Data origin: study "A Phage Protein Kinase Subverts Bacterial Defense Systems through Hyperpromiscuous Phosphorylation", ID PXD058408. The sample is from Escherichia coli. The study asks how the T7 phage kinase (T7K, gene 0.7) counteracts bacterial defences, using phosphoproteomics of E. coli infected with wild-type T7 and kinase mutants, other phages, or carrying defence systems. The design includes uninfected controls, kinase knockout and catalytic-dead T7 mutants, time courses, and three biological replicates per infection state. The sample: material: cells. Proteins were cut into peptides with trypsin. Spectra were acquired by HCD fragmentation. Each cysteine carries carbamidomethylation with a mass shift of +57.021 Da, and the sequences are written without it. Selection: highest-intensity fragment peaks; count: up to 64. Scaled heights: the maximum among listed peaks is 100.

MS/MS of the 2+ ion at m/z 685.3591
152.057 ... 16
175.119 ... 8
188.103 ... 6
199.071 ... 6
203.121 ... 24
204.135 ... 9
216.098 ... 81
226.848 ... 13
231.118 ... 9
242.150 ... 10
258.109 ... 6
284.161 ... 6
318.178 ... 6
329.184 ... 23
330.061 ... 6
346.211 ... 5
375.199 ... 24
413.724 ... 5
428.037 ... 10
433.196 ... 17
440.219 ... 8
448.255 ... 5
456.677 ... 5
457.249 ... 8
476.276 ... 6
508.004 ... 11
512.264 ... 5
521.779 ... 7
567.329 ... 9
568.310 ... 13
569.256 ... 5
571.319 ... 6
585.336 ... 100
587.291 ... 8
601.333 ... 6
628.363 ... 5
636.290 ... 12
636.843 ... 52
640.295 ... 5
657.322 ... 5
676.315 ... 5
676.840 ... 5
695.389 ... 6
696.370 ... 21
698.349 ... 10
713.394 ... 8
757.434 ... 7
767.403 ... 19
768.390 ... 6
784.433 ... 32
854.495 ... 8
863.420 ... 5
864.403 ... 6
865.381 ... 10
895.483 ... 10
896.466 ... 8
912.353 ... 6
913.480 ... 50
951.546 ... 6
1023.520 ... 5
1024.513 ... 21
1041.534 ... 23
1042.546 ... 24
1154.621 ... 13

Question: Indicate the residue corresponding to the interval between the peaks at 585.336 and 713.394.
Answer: With a residue mass of 128.059, glutamine (Q) matches the gap of 128.058.

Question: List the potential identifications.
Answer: TNLQEAQPLGNGK - 0.99

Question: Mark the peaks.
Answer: a2 at 188.10, b2-NH3 at 199.07, y2 at 204.14, b2 at 216.10, int(LQ) at 242.15, int(QE) at 258.11, y3 at 318.18, b3 at 329.18, y4 at 375.20, b4-NH3 at 440.22, y10-H2O++ at 512.26, y6-NH3 at 568.31, b5-NH3 at 569.26, y6 at 585.34, b6-NH3 at 640.30, b6 at 657.32, p-NH3++ at 676.84, y7-NH3 at 696.37, y7 at 713.39, y8-NH3 at 767.40, y8 at 784.43, y9 at 913.48, y10-H2O at 1023.52, y10-NH3 at 1024.51, y10 at 1041.53, y10 13C at 1042.55, y11 at 1154.62

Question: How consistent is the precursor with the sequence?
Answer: We calculate m/z 685.3571, so the error is +2.8 ppm.

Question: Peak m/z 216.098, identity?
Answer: Peak m/z 216.098 -> b2: the first 2 residues (TN), charge 1+.